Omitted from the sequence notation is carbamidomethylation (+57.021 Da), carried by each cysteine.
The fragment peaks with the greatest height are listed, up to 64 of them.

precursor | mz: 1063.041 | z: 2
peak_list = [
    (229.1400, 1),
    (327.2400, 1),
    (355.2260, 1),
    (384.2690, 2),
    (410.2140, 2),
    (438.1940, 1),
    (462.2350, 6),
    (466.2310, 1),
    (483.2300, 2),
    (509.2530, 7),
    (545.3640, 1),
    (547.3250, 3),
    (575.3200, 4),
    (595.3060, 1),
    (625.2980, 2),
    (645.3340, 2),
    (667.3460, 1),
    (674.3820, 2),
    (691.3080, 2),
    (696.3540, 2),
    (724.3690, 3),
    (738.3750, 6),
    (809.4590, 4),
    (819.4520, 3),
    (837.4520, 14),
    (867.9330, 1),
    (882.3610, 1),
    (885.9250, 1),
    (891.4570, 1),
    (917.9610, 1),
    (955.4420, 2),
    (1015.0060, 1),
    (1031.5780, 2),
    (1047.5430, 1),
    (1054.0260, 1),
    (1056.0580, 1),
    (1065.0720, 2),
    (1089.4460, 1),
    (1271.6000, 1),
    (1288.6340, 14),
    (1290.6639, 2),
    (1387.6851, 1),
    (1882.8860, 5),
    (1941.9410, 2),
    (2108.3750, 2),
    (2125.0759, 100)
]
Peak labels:
a6	547.3250
b6	575.3200
b7	738.3750
a8	809.4590
b8-H2O	819.4520
b8	837.4520
y16 2+	885.9250
y8	891.4570
p-H2O 2+	1054.0260
y12-NH3	1271.6000
y12	1288.6340
y13	1387.6851
p	2125.0759
Match: IAGLGYYVPSNVVTNDDLSK - probable, 90%
Modifications: none
Share of listed intensity explained: 70%
Protein: Beta-ketoacyl-[acyl-carrier-protein] synthase III (fabH, A0A1M5KWA8)
Species: Flavobacterium johnsoniae

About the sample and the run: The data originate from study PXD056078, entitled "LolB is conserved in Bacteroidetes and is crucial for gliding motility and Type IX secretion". The biological material was derived from Flavobacterium johnsoniae. Protease for the digest: trypsin. Data acquired on timsTOF Pro.